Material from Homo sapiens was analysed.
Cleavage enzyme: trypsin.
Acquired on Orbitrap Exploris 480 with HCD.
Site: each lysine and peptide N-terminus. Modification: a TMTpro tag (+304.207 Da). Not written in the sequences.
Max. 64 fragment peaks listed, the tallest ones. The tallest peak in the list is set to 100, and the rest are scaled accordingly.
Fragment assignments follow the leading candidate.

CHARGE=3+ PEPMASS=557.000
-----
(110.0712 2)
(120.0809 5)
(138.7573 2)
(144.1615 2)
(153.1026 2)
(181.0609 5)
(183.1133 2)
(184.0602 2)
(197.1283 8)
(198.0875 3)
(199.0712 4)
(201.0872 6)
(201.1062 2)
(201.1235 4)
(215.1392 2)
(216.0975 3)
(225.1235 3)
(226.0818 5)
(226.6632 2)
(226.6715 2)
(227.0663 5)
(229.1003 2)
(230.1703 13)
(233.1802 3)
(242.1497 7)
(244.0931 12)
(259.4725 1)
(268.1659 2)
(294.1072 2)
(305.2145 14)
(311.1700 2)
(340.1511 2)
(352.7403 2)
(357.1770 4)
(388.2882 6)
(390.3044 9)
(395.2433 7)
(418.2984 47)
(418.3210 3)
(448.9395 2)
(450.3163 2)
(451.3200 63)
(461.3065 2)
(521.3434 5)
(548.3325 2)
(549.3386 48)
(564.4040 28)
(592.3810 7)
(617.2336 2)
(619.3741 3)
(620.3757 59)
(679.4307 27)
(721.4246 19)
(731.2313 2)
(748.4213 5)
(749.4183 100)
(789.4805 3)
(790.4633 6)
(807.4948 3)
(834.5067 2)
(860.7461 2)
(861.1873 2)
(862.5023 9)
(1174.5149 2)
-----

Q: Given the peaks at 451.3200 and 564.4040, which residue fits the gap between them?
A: The separation is 113.0840, consistent with leucine or isoleucine (L/I) at residue mass 113.0841.

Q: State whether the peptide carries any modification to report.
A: None.

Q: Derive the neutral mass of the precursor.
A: 1667.978 Da, calculated as (m/z − 1.00728) × 3.

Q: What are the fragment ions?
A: y(1) (451.32); y(2) (564.40); y(3) (679.43); y(4) (807.49); b(1) (418.30); b(2) (549.34); b(3) (620.38); b(4) (749.42); b(5) (862.50); y(4)-H2O (789.48); y(4)-NH3 (790.46); y(4)-H2O++ (395.24); a(1) (390.30); a(2) (521.34); a(3) (592.38); a(4) (721.42); a(5) (834.51); int AE (201.09); int QD-CO (216.10); int IQ (242.15); int QD (244.09); int IQD (357.18); whole tag (305.21)

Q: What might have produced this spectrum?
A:
- LMAEIQDLK: 99%

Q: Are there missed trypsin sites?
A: Zero.

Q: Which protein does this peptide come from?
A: THO complex subunit 5 (THOC5, Q13769), residues 65 to 73.